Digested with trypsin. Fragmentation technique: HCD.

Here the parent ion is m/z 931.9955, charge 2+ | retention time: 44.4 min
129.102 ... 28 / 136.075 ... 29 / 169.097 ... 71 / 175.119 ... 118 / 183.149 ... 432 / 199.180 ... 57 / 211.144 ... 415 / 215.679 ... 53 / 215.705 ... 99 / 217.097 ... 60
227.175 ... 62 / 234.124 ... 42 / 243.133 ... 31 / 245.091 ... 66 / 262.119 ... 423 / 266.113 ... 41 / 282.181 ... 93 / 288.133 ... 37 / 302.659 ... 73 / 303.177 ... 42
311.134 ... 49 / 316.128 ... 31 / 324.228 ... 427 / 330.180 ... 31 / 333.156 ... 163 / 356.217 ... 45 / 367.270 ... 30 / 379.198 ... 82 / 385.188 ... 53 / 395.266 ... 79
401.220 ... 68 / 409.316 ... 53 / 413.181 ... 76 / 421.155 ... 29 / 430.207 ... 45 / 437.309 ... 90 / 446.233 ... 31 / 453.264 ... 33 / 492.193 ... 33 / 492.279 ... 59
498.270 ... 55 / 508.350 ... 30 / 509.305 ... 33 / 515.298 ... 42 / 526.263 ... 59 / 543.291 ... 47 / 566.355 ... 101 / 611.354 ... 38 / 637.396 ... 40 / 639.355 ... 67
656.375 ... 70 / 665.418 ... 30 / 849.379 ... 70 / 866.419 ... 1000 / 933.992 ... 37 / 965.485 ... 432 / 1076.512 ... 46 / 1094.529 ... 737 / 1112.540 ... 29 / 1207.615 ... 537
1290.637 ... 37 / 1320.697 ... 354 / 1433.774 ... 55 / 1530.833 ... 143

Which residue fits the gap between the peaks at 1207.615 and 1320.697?
That is a gap of 113.082, so it matches leucine or isoleucine (L/I) (residue mass 113.084).

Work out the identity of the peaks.
mz,ion
175.119,y1
866.419,y7
965.485,y8
1094.529,y9
1207.615,y10
1320.697,y11
1433.774,y12
1530.833,y13
262.119,b2
333.156,b3
430.207,b4
543.291,b5
656.375,b6
1076.512,y9-H2O
245.091,b2-NH3
316.128,b3-NH3
413.181,b4-NH3
526.263,b5-NH3
639.355,b6-NH3
234.124,a2
515.298,a5
169.097,internal AP
183.149,internal PI-CO
199.180,internal IL-CO
211.144,internal PI
227.175,internal IL
243.133,internal IE
282.181,internal API
324.228,internal PIL
356.217,internal LIE
395.266,internal APIL
421.155,internal PYC(+57.02)
437.309,internal PILI
492.193,internal PYC(+57.02)A
566.355,internal PILIE
665.418,internal PILIEV
136.075,Y immonium

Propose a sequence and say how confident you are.
FNAPILIEVPYC(+57.02)ASLR [99%]

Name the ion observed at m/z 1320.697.
m/z 1320.697 = y11; the last 11 residues (LIEVPYCASLR), charge 1+.

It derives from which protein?
Ankyrin (A0A068Y9K1), residues 1047 to 1062.

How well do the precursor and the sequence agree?
The error is +0.2 ppm, given a calculated m/z of 931.9953.